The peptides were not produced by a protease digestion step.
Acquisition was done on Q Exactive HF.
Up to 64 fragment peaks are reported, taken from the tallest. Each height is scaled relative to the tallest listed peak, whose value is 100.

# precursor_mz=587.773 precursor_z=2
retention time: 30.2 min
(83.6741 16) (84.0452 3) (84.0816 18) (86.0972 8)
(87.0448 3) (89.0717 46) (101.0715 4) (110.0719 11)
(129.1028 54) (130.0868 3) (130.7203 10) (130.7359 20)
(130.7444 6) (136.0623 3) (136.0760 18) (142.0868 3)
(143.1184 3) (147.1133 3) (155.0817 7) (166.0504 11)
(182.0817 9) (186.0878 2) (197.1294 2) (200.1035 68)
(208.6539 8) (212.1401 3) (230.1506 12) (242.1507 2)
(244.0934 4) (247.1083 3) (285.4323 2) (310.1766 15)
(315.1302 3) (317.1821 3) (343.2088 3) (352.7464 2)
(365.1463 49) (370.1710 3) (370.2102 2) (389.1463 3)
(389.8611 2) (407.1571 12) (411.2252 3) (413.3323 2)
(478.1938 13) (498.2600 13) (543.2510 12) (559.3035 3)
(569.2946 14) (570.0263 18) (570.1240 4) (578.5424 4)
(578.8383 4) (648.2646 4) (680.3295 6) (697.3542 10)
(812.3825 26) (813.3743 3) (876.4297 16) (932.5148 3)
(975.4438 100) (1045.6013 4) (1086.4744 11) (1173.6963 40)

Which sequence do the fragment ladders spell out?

The precursor has m/z 587.773 and charge 2+, which gives a neutral mass of 1173.531 Da.

Starting from water plus a proton (19.018), the y series reads from the C-terminus:
y1 182.0817: +163.0639 = Y
y2 310.1766: +128.0949 = K
y3 411.2252: +101.0486 = T
y4 498.2600: +87.0348 = S
y5 569.2946: +71.0346 = A
y6 697.3542: +128.0596 = Q
y7 812.3825: +115.0283 = D
y8 975.4438: +163.0613 = Y
Spacing between the final y ion and MH+: 199.09 = possibly A + Q (order not shown)

b series | from N-terminus | start H+ (1.007):
b2 200.1035: +199.0962 = possibly A + Q (order not shown)
b4 478.1938: +278.0903 = possibly D + Y, or F + M, or M + M(+15.99) (order not shown)

Result: (199.0962 Da)YDQASTKY, incomplete where a mass is shown.

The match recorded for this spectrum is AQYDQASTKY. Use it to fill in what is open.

Gap 199.0962 -> AQ (199.096)
Whole peptide: calculated 1173.530 Da, measured 1173.531.

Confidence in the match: secure, 99%
Ion assignments: Imm-Q-NH3 84.0452, Imm-K-NH3 84.0816, Imm-Q 101.0715, Imm-Y 136.0760, y1 182.0817, b2 200.1035, TK-H2O internal 212.1401, TK internal 230.1506, DQ internal 244.0934, y2 310.1766, DQA internal 315.1302, STK internal 317.1821, QYD internal 407.1571, y3 411.2252, b4 478.1938, y4 498.2600, y9-H2O^2 543.2510, y5 569.2946, y6-NH3 680.3295, y6 697.3542, y7 812.3825, y8 975.4438, y9-NH3 1086.4744